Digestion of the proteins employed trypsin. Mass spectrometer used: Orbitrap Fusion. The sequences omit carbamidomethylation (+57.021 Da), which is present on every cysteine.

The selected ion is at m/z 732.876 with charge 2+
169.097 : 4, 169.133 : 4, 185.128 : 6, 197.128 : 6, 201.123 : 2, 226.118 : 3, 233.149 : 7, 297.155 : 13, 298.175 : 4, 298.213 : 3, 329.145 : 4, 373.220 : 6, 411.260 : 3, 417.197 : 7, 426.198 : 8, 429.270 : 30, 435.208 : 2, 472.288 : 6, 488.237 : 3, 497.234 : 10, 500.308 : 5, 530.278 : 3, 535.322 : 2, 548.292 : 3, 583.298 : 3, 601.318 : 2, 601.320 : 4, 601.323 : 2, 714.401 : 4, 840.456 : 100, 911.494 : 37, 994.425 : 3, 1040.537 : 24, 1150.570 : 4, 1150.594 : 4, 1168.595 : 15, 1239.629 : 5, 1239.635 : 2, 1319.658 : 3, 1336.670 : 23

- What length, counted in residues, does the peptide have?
  Length: 15 residues.

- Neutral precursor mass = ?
  Result 1463.737 Da; calc: (m/z − 1.00728) × 2.

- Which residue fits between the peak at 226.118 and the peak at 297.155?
  A gap of 71.037 fits alanine (A), residue mass 71.037.

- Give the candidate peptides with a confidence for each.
  * GAPAQEAPAAEVPTR | 0.99

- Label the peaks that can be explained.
  169.097 -> int AP, 169.133 -> int VP-CO, 197.128 -> int VP, 226.118 -> b3+, 297.155 -> b4+, 298.175 -> int VPT, 329.145 -> int AQE, 373.220 -> y3+, 426.198 -> int PAQE, 472.288 -> y4+, 497.234 -> int PAQEA, 840.456 -> y8+, 911.494 -> y9+, 1040.537 -> y10+, 1150.594 -> y11-H2O+, 1168.595 -> y11+, 1239.635 -> y12+, 1319.658 -> y13-NH3+